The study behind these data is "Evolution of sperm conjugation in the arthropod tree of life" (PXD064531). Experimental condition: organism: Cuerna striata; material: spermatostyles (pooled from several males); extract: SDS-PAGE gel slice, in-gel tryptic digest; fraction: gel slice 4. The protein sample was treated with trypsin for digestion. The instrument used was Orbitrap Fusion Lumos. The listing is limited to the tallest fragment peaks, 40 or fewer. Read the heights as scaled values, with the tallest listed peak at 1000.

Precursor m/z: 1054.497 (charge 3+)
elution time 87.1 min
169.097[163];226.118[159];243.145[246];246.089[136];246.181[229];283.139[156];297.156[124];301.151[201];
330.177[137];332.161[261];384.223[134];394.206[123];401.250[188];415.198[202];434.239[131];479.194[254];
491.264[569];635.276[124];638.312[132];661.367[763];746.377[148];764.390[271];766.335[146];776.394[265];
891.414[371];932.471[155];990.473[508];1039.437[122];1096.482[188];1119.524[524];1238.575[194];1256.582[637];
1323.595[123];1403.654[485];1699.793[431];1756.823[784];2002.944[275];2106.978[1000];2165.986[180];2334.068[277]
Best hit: KNSVFSTPAYM(ox)YGPAQFHEVDDGIGGMVK
Probability correct: 99%
Mods: oxidation on M11; Elemental formula: C141H209N35O44S2; Theoretical neutral mass: 3160.4634 Da; Bond coverage: 16 of 28; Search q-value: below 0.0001; Protein: DJ-1/PfpI domain-containing protein (g.25156, A0A1B6FG62); Location: 116-144
Marked peaks:
y(17)+ 1756.823
y(7)+ 661.367
y(12)+ 1256.582
y(5)+ 491.264
y(11)+ 1119.524
y(10)+ 990.473
y(13)+ 1403.654
y(16)+ 1699.793
y(9)+ 891.414
y(22)-CH4SO+ 2334.068
b(7)+ 764.390
y(8)+ 776.394
PAY internal 332.161
PAYM(ox) internal 479.194
b(2)+ 243.145
y(2)+ 246.181
NSV internal 301.151
y(12)-H2O+ 1238.575
y(20)-CH4SO+ 2165.986
PA internal 169.097
b(2)-NH3+ 226.118
NSV-H2O internal 283.139
b(9)+ 932.471
b(7)-H2O+ 746.377
b(3)+ 330.177
GGM internal 246.089
y(4)+ 434.239
PAQ internal 297.156